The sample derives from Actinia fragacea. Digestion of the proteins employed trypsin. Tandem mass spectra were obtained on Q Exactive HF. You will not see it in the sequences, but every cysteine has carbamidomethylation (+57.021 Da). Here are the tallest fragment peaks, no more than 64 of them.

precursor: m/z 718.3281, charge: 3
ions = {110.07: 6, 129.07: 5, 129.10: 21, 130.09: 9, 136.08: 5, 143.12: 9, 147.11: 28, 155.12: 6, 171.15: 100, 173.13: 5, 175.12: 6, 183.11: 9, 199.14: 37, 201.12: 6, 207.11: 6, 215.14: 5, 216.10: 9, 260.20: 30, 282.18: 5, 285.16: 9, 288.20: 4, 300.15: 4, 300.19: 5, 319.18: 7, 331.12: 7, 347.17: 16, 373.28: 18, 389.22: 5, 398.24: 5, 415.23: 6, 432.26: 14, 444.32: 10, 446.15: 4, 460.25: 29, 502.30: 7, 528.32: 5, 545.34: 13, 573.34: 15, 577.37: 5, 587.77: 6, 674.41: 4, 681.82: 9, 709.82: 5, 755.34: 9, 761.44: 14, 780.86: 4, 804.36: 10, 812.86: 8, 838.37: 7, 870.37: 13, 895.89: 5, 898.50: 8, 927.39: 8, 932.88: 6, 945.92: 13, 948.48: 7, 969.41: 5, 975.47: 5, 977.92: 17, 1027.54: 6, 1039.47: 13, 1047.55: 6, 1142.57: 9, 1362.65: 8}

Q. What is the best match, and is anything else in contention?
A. VVTNDDM(+15.99)GYDEHSTEALIK [secure]

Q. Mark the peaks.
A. y1 (147.11), y2 (260.20), y3 (373.28), y4 (444.32), y6 (674.41), y7 (761.44), y8 (898.50), y9 (1027.54), y10 (1142.57), y12 (1362.65), y12^2+ (681.82), y13^2+ (755.34), y14^2+ (812.86), y15^2+ (870.37), y16^2+ (927.39), y17^2+ (977.92), b2 (199.14), b3 (300.19), y1-H2O (129.10), y1-NH3 (130.09), y14-CH4SO^2+ (780.86), y15-CH4SO^2+ (838.37), y17-CH4SO^2+ (945.92), y17-NH3^2+ (969.41), b3-H2O (282.18), a2 (171.15), int. VT-CO (173.13), int. VT-H2O (183.11), int. VT (201.12), int. TN (216.10), int. TND (331.12), int. TNDD (446.15), imm H (110.07), imm Y (136.08)

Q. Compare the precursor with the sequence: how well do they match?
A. m/z (calc) = 718.3283; error = -0.3 ppm.